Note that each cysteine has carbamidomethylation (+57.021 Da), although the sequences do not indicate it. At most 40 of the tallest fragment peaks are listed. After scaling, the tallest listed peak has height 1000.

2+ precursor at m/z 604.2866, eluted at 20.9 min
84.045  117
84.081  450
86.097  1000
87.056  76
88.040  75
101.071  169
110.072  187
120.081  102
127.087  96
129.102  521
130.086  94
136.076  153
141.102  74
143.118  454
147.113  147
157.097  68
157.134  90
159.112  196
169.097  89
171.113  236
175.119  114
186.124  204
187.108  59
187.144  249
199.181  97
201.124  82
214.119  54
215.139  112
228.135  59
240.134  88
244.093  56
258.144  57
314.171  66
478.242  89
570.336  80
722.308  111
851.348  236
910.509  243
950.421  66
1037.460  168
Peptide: GISVEEDTAMR (confidence 0.99)
Mods: none | Formula: C48H82N14O20S | Monoisotopic mass: 1206.5551 Da | Bonds covered: 6 of 10 | Protein match: Large ribosomal subunit protein uL10 (rplJ, B0MHE3) | Neutral mass: 1206.559 Da | Stretches of unproven order: G1-I2, E6-D7, T8-M10
Marked peaks:
84.045  imm E-18
86.097  imm L/I
88.040  imm D
143.118  a2
171.113  b2
175.119  y1
240.134  b3-18
258.144  b3
478.242  y4
722.308  y6
851.348  y7
950.421  y8
1037.460  y9

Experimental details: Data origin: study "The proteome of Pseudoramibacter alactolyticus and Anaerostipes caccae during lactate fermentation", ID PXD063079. Organisms in this study: Anaerostipes caccae and Pseudoramibacter alactolyticus. Proteomics of the chain-elongating bacteria Pseudoramibacter alactolyticus and Anaerostipes caccae grown on lactate with added acetate. For P. alactolyticus, the effect of leaving out acetate on the soluble proteome was also tested by comparing cultures grown on lactate with and without acetate. The sample: material: cells; time: mid-exponential phase. Proteolytic enzyme: trypsin. Instrument: Q Exactive; fragmentation: HCD.